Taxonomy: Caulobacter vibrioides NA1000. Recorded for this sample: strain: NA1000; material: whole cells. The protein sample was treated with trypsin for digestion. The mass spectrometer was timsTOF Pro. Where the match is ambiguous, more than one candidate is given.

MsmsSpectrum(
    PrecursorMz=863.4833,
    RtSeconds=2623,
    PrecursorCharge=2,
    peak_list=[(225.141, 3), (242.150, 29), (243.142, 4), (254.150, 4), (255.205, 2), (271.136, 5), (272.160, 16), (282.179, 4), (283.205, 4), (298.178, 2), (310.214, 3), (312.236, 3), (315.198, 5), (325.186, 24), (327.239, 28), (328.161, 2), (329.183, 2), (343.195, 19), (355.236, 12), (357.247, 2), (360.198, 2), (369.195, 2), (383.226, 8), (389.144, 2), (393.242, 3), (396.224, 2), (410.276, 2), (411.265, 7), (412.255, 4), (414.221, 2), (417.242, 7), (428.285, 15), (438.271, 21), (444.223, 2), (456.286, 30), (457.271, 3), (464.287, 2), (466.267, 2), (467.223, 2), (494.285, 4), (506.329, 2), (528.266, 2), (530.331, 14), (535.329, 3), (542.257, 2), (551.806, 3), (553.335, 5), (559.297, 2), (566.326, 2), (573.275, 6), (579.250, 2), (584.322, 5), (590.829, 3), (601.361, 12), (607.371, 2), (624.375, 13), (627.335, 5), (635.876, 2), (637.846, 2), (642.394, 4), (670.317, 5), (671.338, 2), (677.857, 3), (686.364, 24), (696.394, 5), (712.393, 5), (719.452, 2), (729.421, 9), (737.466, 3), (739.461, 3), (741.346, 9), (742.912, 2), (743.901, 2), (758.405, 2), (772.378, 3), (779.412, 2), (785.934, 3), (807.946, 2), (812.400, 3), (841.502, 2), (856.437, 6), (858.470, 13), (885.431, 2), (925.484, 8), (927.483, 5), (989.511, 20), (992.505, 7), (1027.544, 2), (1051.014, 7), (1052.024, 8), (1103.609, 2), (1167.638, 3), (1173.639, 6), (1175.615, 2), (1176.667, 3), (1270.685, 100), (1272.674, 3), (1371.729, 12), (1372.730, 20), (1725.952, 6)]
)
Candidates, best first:
1) IAGITPAIMEQALAQAK, probability 99%
Modifications: none
Elemental formula: C76H132N20O23S
Calculated monoisotopic mass: 1724.9495 Da
Matched intensity: 59%
Bonds covered: 11 of 16
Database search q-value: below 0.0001
Protein match: Polyribonucleotide nucleotidyltransferase (pnp, B8GWZ0)
Residues: 513-529
Organism: Caulobacter vibrioides
Assignments: {"y4": 417.242, "y5": 530.331, "y6": 601.361, "y7": 729.421, "y8": 858.470, "y9": 989.511, "y10^2+": 551.806, "y11": 1173.639, "y12": 1270.685, "y13": 1371.729, "y13^2+": 686.364, "y14^2+": 742.912, "b3": 242.150, "b4": 355.236, "b5": 456.286, "b6": 553.335, "b7": 624.375, "b8": 737.466, "y3-17": 329.183, "y7-17": 712.393, "y12-17^2+": 627.335, "y13-17^2+": 677.857, "b5-18": 438.271, "b6-18": 535.329, "b8-18": 719.452, "a4": 327.239, "a5": 428.285, "precursor": 1725.952, "GIT-18 internal": 254.150, "GIT internal": 272.160}